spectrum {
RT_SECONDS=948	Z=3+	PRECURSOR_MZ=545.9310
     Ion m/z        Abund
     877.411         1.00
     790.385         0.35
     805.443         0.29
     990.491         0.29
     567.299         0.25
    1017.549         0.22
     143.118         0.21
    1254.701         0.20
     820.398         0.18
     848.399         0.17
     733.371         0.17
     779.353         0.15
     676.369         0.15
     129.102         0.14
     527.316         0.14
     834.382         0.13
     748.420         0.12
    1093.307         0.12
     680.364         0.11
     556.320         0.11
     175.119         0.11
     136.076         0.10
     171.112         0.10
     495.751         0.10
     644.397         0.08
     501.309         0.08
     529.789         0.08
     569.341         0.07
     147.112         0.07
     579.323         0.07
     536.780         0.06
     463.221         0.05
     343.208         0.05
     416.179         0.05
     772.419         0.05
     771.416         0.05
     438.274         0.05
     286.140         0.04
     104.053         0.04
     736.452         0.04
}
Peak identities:
ion	m/z
imm(M)	104.05
y1-H2O	129.10
imm(Y)	136.08
y1	147.11
y10²⁺	495.75
y7	733.37
y8	790.39
y9	877.41
y10	990.49
Best match: AGMESGIISGGHSYAAK (90%)
PTMs: none
Formula: C69H110N20O24S
Calculated monoisotopic mass: 1634.7723 Da
Error: -0.7 ppm
Matched intensity: 39%
Bond coverage: 5 of 16
Protein's organism: Chlamydomonas reinhardtii
Precursor neutral mass: 1634.771 Da
Residues the ladder does not order: A1-I7, G11-A16

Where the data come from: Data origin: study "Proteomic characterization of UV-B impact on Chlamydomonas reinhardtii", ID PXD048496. The specimen is from Chlamydomonas reinhardtii. Experimental condition: material: cells, membrane-enriched pellet; treatment: UV-B; time: 16 h; medium: High Salt Medium. enzyme=trypsin. Note that the instrument was Q Exactive HF.